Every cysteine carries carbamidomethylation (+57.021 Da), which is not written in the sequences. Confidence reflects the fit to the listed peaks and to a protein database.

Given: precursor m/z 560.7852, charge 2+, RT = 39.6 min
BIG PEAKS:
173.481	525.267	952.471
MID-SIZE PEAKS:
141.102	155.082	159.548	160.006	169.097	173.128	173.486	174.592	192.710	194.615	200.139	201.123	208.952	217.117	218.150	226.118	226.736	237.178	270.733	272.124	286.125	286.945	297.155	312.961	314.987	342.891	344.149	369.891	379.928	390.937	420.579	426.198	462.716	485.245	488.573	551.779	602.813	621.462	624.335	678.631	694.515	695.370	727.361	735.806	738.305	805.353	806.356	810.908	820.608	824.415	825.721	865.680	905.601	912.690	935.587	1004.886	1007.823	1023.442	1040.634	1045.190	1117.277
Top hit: APGAEASTAFAK
Posterior probability: 99%
Runners-up: nothing close
Molecular formula: C49H77N13O17 | Share of listed intensity explained: 35% | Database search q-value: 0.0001 | Precursor neutral mass: 1119.556 Da
Explained peaks: 525.267 y11++, 952.471 y10, 824.415 y8, 201.123 y2-NH3, 624.335 y6, 695.370 y7, 218.150 y2, 141.102 a2, 426.198 b5, 169.097 b2, 226.118 b3, 551.779 precursor-H2O++, 297.155 b4, 200.139 y2-H2O, 272.124 AEA internal

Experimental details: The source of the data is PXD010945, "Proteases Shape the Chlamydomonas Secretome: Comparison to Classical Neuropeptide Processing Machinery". The biological material was derived from Chlamydomonas reinhardtii. Soluble mating secretome separated by SDS-PAGE, gel slices in-gel digested with trypsin; nanoUPLC C18 reversed-phase, 3-35% acetonitrile gradient, Orbitrap Fusion DDA; Mascot search. The sample: material: soluble secretome of mating gametes; extract: SDS-PAGE gel slice, tryptic digest. Digestion protease: trypsin. Which instrument and fragmentation? Orbitrap Fusion and HCD.